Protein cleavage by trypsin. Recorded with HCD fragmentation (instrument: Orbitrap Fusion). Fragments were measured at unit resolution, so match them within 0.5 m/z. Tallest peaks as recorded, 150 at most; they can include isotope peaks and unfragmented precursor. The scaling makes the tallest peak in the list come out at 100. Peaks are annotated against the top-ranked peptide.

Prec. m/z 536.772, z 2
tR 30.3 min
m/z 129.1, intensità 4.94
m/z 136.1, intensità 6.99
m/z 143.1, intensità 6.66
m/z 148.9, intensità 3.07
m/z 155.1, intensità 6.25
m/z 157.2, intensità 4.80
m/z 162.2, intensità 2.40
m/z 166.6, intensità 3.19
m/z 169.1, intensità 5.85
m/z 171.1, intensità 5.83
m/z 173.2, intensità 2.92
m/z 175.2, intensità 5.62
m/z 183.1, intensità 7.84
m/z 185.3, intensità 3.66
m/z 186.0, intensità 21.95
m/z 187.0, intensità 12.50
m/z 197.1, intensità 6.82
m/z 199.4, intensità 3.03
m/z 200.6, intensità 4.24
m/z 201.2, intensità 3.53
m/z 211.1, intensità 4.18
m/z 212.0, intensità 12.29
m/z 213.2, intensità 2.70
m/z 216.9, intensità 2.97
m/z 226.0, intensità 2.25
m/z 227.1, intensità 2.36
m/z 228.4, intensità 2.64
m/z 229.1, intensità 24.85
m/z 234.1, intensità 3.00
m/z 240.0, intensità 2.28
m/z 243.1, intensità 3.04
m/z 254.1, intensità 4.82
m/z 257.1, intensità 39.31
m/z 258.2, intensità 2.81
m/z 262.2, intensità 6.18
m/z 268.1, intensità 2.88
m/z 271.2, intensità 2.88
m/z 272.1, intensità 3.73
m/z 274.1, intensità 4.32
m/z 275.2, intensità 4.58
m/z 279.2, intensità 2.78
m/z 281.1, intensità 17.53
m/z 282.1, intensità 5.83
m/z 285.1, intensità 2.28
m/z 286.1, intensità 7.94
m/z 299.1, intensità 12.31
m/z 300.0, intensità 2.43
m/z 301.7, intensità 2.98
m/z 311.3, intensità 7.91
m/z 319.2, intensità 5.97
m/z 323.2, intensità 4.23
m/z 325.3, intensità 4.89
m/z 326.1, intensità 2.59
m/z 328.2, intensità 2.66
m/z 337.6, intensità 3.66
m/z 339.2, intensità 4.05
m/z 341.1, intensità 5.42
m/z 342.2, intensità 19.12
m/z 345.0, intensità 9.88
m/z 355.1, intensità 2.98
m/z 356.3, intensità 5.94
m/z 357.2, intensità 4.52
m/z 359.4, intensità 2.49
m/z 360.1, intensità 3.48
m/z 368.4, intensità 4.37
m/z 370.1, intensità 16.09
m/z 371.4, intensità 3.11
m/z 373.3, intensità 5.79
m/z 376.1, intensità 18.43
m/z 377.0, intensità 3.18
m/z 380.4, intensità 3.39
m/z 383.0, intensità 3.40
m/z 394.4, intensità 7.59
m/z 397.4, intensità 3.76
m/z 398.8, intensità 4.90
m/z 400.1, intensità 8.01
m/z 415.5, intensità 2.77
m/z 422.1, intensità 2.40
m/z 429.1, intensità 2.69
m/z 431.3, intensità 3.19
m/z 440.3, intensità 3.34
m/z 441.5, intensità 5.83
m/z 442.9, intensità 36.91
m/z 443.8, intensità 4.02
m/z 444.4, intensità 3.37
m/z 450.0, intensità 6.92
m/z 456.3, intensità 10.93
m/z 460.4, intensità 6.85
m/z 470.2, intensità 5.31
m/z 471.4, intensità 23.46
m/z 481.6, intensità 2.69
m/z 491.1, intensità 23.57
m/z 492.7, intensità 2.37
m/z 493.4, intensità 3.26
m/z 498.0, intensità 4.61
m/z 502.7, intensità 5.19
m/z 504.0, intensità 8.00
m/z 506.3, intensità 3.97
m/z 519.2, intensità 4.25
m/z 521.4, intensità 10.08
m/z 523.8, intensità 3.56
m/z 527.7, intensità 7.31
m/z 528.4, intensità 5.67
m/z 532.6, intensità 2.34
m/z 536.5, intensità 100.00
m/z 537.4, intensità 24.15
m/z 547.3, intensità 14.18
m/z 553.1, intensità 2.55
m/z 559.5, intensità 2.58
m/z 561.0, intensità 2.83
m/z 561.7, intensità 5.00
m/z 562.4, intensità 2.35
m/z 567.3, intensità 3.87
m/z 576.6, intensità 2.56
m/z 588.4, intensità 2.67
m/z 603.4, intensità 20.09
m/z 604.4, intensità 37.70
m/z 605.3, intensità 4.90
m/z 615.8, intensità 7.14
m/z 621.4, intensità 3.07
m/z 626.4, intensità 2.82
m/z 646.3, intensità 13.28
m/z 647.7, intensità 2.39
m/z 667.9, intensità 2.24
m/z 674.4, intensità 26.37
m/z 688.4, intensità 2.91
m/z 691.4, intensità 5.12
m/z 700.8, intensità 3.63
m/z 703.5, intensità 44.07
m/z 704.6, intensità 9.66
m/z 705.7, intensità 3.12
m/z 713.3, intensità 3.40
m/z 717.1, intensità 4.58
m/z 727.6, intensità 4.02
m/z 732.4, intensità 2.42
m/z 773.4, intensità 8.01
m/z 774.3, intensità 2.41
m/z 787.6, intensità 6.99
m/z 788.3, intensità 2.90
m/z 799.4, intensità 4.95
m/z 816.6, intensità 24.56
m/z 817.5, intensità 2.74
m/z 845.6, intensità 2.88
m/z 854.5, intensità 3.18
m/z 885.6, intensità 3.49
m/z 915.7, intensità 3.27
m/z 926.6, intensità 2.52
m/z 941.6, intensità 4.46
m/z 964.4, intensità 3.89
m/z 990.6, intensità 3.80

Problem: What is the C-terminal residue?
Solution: That is arginine (R).

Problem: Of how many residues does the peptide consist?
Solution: The peptide is 10 residues long.

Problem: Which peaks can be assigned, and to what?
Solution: 157.2 (y1-H2O), 171.1 (b2-H2O), 175.2 (y1), 262.2 (y2), 268.1 (b3-H2O), 286.1 (b3), 319.2 (y3), 442.9 (y8^2+), 456.3 (y4), 470.2 (b5), 471.4 (y9^2+), 603.4 (y5), 674.4 (y6), 787.6 (y7), 941.6 (y9)

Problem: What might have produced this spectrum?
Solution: MGPLAFHGSR, almost certain